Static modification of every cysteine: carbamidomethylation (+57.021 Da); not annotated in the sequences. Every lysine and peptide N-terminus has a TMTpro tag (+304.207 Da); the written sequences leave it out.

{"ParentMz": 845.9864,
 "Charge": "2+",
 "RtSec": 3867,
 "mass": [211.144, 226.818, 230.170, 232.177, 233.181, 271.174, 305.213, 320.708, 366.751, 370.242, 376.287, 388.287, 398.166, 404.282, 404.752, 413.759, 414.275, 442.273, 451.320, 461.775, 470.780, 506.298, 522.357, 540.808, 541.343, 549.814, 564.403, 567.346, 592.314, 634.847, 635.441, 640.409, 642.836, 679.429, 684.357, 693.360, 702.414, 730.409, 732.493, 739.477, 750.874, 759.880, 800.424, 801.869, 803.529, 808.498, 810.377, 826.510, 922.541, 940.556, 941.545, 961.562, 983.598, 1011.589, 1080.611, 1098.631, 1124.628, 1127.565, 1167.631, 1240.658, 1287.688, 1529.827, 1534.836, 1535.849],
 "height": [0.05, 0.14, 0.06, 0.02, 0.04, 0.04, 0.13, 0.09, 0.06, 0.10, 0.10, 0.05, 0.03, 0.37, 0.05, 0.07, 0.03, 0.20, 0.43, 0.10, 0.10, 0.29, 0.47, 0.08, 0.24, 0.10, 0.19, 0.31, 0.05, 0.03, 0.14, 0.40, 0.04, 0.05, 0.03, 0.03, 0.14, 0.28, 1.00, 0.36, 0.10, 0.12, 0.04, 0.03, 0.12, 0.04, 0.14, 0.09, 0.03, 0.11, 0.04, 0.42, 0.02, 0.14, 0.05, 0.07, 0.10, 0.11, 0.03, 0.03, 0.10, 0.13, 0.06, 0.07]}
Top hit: VYYPNADLK, probability 0.99
Formula: C67[13C]14H125N13[15N]4O21; Calculated monoisotopic mass: 1689.9587 Da; Precursor error: -0.3 ppm; Share of listed intensity explained: 32%; Backbone bonds with an ion: 6 of 8; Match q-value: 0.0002; Protein: GTP pyrophosphokinase (Bd1570, Q6MMQ6)
Ion assignments:
intact tag: 305.213
a1: 376.287
int. PNAD: 398.166
b1: 404.282
y1: 451.320
y2: 564.403
b2: 567.346
y3: 679.429
a3: 702.414
b3: 730.409
y6: 961.562
y7: 1124.628
b7: 1127.565
b8: 1240.658
y8: 1287.688

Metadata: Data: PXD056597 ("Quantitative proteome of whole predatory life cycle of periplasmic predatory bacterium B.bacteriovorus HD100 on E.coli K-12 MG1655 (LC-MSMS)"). Material from Bdellovibrio bacteriovorus HD100 was analysed. Digested with trypsin. Recorded on Orbitrap Fusion Lumos.